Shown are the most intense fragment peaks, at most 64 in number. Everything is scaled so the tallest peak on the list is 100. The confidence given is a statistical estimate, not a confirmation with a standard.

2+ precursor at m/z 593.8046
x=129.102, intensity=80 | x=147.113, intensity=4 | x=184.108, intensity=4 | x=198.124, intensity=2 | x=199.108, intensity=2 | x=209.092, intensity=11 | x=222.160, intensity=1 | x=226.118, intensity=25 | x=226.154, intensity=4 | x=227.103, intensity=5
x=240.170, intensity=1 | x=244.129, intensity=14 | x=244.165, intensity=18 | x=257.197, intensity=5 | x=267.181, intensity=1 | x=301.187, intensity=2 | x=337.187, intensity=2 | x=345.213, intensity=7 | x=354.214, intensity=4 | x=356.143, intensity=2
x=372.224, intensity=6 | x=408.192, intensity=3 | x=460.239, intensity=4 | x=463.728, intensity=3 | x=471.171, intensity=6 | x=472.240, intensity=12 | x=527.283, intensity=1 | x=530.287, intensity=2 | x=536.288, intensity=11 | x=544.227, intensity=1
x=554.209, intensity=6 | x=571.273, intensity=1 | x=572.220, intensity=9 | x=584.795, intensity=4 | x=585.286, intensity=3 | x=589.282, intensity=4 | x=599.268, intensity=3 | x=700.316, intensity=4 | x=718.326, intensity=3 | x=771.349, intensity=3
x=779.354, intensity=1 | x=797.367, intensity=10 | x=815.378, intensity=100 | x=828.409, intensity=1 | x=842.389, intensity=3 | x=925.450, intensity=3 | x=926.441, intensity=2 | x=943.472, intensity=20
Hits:
1. DKKPEEDTPK (high, 90%)
PTMs: none | Formula: C50H83N13O20 | Calculated monoisotopic mass: 1185.5877 Da | Explained intensity: 89% | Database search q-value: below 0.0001 | Source protein: Ankyrin repeat domain-containing protein 17 isoform X1 (LOC113496677, A0A7E5VUF2) | Measured neutral mass: 1185.595 Da
Identified fragments: 129.102 y1-H2O, 147.113 y1, 199.108 internal TP, 226.118 b2-H2O, 226.154 y2-H2O, 227.103 b2-NH3, 244.129 b2, 244.165 y2, 257.197 internal KK, 345.213 y3, 354.214 b3-H2O, 356.143 internal PEE, 372.224 b3, 408.192 y7++, 460.239 y4, 463.728 y8-NH3++, 471.171 internal PEED, 472.240 y8++, 527.283 y9-H2O++, 536.288 y9++, 571.273 y5-H2O, 572.220 internal PEEDT, 584.795 p-H2O++, 585.286 p-NH3++, 589.282 y5, 700.316 y6-H2O, 718.326 y6, 797.367 y7-H2O, 815.378 y7, 842.389 b7, 926.441 y8-NH3, 943.472 y8

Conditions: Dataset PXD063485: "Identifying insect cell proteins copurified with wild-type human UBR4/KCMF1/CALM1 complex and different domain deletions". The sample was prepared from Trichoplusia ni. The peptides result from digestion with trypsin. Instrument used: Orbitrap Exploris 480. Fragmentation used: HCD.